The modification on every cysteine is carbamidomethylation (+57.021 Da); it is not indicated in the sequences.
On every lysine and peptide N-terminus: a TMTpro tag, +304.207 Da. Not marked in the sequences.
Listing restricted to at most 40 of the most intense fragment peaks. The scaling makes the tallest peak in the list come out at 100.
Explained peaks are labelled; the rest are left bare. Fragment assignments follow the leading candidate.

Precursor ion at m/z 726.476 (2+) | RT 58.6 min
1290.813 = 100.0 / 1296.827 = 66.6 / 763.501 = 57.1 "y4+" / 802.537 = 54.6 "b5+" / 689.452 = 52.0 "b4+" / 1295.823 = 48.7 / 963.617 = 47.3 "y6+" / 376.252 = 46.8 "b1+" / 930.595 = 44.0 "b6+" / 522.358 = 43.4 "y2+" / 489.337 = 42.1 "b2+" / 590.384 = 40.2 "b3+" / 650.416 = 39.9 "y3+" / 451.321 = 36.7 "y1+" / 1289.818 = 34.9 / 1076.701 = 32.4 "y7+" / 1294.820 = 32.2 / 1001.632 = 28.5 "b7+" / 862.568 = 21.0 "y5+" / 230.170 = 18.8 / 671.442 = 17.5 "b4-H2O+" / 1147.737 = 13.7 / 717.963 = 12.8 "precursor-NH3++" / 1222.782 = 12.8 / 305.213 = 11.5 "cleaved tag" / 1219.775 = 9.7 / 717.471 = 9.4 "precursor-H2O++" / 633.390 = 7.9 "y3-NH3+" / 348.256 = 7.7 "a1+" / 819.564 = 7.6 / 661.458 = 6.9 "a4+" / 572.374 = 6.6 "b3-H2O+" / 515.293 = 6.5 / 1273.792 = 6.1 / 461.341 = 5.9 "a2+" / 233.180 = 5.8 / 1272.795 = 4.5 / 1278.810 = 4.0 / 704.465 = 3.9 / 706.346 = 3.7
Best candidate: AITVLQAK, almost certain, 99%
Monoisotopic mass: 1450.9368 Da | Bonds covered: 7 of 7 | Organism: Mus musculus | Neutral mass: 1450.937 Da

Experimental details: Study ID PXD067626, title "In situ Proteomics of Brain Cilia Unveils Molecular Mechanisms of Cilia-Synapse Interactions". The origin of the sample is Mus musculus. Sample details: extract: streptavidin-enriched biotinylated proteins; fraction: fraction 10. Digestion was done with trypsin. Precursors were fragmented using HCD.